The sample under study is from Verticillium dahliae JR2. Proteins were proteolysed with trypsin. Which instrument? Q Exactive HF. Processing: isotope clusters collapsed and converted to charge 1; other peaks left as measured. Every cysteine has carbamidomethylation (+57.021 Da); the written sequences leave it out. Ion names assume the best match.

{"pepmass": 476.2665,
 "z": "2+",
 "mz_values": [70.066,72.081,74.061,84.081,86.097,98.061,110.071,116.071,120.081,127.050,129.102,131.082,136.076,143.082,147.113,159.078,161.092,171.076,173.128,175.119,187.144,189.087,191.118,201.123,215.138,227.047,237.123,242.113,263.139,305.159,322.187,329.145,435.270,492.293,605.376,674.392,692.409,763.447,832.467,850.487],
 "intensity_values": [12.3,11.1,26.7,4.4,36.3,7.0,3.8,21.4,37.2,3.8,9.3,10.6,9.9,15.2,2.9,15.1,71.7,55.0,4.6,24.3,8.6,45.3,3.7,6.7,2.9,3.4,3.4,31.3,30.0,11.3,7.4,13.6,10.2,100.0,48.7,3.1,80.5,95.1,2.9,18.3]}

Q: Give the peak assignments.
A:
mz,ion
74.061,a1
86.097,imm. L/I
120.081,imm. F
131.082,int. SA-CO
159.078,int. SA
161.092,a2
171.076,b2-H2O
173.128,int. SL-CO
175.119,y1
189.087,b2
201.123,int. SL
242.113,b3-H2O
305.159,y2-NH3
322.187,y2
329.145,b4-H2O
435.270,y3
492.293,y4
605.376,y5
674.392,y6-H2O
692.409,y6
763.447,y7
832.467,y8-H2O

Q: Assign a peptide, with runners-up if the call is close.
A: TSASLGLFR
Estimated probability: 99%
Close rivals: none found